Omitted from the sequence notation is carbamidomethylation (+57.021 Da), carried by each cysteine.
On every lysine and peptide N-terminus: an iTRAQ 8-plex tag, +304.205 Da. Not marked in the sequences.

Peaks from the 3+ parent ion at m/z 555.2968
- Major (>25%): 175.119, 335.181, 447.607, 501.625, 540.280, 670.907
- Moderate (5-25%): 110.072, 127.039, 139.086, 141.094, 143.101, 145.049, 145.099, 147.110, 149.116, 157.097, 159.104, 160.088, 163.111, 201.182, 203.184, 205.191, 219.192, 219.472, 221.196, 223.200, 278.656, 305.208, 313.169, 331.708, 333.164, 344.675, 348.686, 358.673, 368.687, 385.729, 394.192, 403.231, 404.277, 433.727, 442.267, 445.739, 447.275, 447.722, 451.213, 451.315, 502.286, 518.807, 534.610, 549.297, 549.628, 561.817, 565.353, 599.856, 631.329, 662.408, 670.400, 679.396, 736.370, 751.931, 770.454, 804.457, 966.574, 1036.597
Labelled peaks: 451.315 = y1 +K, 565.353 = y2 +N, 662.408 = y3 +P, 331.708 = y3(2+), 442.267 = b1 +H, 278.656 = b2(2+) +N, 358.673 = b3(2+) +C, 394.192 = b4(2+) +A, 451.213 = b5(2+) +N, 110.072 = immonium H, 305.208 = intact tag
ID: HNCANTPNK
Assignment confidence: very high
Theoretical neutral mass: 1662.8721 Da
Mass error: -2.1 ppm
Intensity explained: 15%
Bonds covered: 8 of 8
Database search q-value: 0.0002
From protein: Uncharacterized protein (C7M84_022409, A0A3R7QN51)
Observed mass: 1662.869 Da
Residues whose order the peaks leave open: none

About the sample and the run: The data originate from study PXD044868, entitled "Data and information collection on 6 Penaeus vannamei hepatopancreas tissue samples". The sample is from Penaeus vannamei. The protease used was trypsin. The instrument used was Q Exactive HF.